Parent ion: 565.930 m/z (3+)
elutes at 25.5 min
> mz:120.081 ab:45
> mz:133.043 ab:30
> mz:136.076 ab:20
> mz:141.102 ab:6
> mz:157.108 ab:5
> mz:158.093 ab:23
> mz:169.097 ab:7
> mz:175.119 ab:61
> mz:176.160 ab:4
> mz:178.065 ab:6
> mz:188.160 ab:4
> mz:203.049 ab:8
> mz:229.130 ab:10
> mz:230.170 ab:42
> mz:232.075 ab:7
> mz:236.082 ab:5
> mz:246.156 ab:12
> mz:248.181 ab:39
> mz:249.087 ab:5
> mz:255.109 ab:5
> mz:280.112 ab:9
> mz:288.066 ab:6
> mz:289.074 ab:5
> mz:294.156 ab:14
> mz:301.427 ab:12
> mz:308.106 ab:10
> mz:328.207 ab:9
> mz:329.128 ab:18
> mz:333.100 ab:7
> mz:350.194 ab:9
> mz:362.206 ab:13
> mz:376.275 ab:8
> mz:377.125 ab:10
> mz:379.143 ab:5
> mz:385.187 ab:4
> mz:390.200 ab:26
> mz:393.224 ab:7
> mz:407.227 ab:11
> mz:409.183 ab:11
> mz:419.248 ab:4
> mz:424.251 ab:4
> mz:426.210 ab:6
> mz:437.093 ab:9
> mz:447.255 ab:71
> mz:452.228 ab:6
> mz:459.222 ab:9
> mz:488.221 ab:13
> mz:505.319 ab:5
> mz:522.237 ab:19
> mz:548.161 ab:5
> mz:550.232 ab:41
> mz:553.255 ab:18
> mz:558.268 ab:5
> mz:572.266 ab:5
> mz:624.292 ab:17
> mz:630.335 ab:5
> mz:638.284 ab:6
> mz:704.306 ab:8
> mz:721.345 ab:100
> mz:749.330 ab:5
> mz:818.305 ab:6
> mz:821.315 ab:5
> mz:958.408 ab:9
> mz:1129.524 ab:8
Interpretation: (+229.16)-C(+57.02)C(+57.02)PGRDPAC(+57.02)FAR
Confidence: 99%
Modifications: a TMT 6/10/11-plex tag on the N-terminus, carbamidomethylation on C1, carbamidomethylation on C2 and carbamidomethylation on C9
Molecular formula: C66[13C]4H111N22[15N]O20S3
Calculated monoisotopic mass: 1694.7642 Da
Matched intensity: 63%
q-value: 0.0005
From protein: Somatomedin-B and thrombospondin type-1 domain-containing protein (Sbspon, Q3UPR9)
Location: 28-39
Residues the ladder does not order: P3-G4, R5-D6
Fragment annotation:
m/z 120.081: immonium F
m/z 133.043: immonium C(cam)
m/z 141.102: int(PA-CO)
m/z 157.108: y1-H2O
m/z 158.093: y1-NH3
m/z 169.097: int(PA)
m/z 175.119: y1
m/z 229.130: y2-NH3
m/z 230.170: whole tag
m/z 232.075: int(AC(+57.02))
m/z 246.156: y2
m/z 280.112: int(C(+57.02)F-CO)
m/z 308.106: int(C(+57.02)F)
m/z 329.128: int(PAC(+57.02))
m/z 362.206: a1
m/z 379.143: int(AC(+57.02)F)
m/z 390.200: b1
m/z 393.224: y3
m/z 426.210: int(PGRD)
m/z 488.221: b6^2+
m/z 522.237: a2
m/z 550.232: b2
m/z 553.255: y4
m/z 572.266: b8^2+
m/z 624.292: y5
m/z 704.306: b4
m/z 721.345: y6
m/z 958.408: b6-NH3
m/z 1129.524: y10-NH3

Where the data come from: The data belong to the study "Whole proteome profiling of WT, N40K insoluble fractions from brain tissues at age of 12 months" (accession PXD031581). organism=Mus musculus. Sample conditions: run type: fraction series; material: hippocampus; time: 12 months of age; extract: RIPA-insoluble fraction (8 M urea, 2% SDS); tmt mix: wild type and N40K transgenic; fraction: 32. Digestion: trypsin. Tandem mass spectra were obtained on Q Exactive HF by means of HCD fragmentation.